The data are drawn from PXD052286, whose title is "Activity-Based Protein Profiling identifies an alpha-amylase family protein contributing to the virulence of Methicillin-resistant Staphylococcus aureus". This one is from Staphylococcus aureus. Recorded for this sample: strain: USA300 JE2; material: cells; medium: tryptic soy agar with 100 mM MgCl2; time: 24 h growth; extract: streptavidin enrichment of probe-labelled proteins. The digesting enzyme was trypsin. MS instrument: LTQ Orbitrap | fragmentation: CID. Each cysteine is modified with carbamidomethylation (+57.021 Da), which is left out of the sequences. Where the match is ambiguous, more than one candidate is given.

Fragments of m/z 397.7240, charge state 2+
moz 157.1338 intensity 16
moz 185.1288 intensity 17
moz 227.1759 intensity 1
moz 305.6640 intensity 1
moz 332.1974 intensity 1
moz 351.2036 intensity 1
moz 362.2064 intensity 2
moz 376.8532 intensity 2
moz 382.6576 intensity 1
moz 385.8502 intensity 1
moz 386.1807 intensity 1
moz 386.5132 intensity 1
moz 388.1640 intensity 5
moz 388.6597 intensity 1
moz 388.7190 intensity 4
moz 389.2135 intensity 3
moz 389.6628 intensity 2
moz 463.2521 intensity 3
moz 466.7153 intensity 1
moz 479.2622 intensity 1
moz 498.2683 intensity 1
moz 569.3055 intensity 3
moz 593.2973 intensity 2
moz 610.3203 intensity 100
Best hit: AIFNTTK
Confidence: 0.90
Formula: C36H59N9O11
Calculated mass: 793.4334 Da
Share of listed intensity explained: 86%
Bond coverage: 3 of 6
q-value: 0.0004
Annotation: 463.2521 = y4; 610.3203 = y5; 305.6640 = y5++; 362.2064 = y6++; 185.1288 = b2; 332.1974 = b3; 593.2973 = y5-NH3; 157.1338 = a2; 388.7190 = prec-H2O++; 389.2135 = prec-NH3++